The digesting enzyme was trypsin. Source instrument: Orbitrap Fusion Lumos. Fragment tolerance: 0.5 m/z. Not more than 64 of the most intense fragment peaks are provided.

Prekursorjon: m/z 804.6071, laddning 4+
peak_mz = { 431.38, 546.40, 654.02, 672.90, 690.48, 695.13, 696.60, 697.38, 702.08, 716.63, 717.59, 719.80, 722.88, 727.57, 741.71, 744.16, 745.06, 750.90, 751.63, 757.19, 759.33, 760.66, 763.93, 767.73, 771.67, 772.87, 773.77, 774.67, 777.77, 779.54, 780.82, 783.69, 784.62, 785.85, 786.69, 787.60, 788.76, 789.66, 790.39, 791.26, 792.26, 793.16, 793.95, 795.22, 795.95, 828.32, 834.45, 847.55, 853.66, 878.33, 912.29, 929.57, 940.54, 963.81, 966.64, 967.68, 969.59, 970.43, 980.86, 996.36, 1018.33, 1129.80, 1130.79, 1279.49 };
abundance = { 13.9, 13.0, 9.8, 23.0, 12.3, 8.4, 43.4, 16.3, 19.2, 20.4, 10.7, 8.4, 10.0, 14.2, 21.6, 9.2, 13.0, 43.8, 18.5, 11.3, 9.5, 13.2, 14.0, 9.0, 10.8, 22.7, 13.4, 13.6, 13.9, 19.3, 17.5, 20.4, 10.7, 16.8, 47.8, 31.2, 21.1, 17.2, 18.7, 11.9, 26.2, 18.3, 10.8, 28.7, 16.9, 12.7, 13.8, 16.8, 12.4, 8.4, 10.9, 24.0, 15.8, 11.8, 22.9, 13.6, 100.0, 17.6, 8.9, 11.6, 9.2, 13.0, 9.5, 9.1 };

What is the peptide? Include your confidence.
1. YFSGEHTHEHYNGYVHGAYYSGIDAANR	0.99

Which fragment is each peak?
y(4) (431.38); y(5) (546.40); y(9) (966.64); y(26)(3+) (969.59); b(18)(3+) (696.60); b(19)(3+) (750.90); y(9)+i (967.68)

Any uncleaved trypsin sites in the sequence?
No missed sites.